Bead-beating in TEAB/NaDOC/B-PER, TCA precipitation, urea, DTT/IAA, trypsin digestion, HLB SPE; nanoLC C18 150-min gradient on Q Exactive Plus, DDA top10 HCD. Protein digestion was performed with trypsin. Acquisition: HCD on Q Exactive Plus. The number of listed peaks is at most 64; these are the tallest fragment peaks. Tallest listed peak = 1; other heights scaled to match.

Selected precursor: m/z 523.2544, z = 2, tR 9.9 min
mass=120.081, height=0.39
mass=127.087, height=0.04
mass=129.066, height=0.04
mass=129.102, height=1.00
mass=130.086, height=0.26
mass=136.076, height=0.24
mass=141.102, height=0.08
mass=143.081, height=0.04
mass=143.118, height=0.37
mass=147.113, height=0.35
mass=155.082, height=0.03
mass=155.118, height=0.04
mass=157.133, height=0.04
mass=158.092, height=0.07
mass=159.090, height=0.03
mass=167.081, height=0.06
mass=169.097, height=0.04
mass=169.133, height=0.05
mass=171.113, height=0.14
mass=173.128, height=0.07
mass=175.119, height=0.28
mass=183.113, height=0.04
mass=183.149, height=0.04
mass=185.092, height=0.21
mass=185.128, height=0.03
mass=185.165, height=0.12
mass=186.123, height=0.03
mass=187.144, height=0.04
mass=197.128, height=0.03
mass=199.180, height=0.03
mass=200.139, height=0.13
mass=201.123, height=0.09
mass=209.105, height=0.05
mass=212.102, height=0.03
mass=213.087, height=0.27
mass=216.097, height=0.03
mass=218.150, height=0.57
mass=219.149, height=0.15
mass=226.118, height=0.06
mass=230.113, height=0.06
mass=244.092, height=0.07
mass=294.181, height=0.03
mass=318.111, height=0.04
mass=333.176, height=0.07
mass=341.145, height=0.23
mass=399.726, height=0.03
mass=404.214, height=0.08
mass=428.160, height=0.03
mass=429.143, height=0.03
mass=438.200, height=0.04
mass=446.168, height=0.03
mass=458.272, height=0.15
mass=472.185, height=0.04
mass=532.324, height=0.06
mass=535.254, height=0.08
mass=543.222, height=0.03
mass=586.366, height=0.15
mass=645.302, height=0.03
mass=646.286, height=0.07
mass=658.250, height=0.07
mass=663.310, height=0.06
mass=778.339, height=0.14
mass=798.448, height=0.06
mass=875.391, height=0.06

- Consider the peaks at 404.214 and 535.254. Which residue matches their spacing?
  The gap equals 131.040 and corresponds to methionine (M), which has a residue mass of 131.040.

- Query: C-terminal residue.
  Residue: lysine (K).

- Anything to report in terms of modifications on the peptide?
  None.

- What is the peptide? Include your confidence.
  VAPDQMADAK
Certainty: 0.99

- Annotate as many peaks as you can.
  y1-H2O 129.102, y1-NH3 130.086, a2 143.118, y1 147.113, b2 171.113, y2-H2O 200.139, y2-NH3 201.123, y2 218.150, internal MAD 318.111, y3 333.176, internal PDQ 341.145, y4 404.214, y8^2 438.200, internal DQMA 446.168, internal PDQM 472.185, y5 535.254, internal PDQMA 543.222, y6-H2O 645.302, y6-NH3 646.286, internal PDQMAD 658.250, y6 663.310, y7 778.339, y8 875.391

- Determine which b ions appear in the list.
  b2.